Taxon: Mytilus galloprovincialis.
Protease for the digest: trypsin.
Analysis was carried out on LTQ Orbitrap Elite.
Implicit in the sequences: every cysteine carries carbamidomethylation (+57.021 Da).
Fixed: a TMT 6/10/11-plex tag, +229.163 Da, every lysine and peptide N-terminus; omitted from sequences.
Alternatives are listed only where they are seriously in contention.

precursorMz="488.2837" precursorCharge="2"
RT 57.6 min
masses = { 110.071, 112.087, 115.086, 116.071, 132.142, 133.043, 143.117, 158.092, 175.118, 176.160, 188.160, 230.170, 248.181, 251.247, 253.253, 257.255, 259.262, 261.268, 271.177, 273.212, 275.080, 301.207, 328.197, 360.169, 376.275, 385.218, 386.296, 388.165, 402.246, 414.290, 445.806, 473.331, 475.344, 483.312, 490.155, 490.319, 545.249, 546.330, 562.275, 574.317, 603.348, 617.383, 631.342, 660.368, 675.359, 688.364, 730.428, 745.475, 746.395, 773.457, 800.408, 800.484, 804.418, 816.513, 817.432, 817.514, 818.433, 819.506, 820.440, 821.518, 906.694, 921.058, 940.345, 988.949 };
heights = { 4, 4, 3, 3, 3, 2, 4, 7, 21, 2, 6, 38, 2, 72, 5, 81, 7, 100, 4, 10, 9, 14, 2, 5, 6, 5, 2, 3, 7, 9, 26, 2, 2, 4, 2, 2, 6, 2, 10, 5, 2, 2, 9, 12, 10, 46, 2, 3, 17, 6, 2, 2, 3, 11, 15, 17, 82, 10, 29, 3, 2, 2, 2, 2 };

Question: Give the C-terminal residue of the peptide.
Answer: Arginine, R.

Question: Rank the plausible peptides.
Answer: AICGGIR - firm

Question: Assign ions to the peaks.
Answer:
mz,ion
112.087,R-17 immonium
133.043,C(cam) immonium
158.092,y1-17
175.118,y1
230.170,tag ion
271.177,y2-17
273.212,a1
275.080,internal CGG
301.207,b1
328.197,y3-17
385.218,y4-17
386.296,a2
388.165,internal ICGG
402.246,y4
414.290,b2
545.249,y5-17
546.330,a3
562.275,y5
574.317,b3
603.348,a4
631.342,b4
660.368,a5
675.359,y6
688.364,b5